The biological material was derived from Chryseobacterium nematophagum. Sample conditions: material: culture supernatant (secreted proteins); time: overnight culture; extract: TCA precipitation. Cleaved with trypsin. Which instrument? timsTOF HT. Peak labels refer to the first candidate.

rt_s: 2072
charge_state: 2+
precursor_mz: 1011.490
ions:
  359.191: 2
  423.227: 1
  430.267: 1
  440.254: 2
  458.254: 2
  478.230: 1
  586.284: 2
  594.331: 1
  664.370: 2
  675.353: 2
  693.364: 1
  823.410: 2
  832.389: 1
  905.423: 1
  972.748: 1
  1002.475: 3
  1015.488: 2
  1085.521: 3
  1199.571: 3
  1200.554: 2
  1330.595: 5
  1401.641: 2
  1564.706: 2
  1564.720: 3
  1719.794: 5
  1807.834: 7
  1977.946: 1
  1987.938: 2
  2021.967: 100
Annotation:
359.191  b4
423.227  y3
430.267  a5
440.254  b5-H2O
458.254  b5
586.284  y4
823.410  b8
832.389  y14++
1002.475  precursor-H2O++
1085.521  y9
1199.571  y10
1330.595  y11
1401.641  y12
1564.706  y13
1807.834  y16
2021.967  precursor
ID: TISGVYAMNAGKNEYFEK
Probability correct: 0.99
Mods: none
Monoisotopic mass: 2020.9564 Da
Intensity explained: 86%
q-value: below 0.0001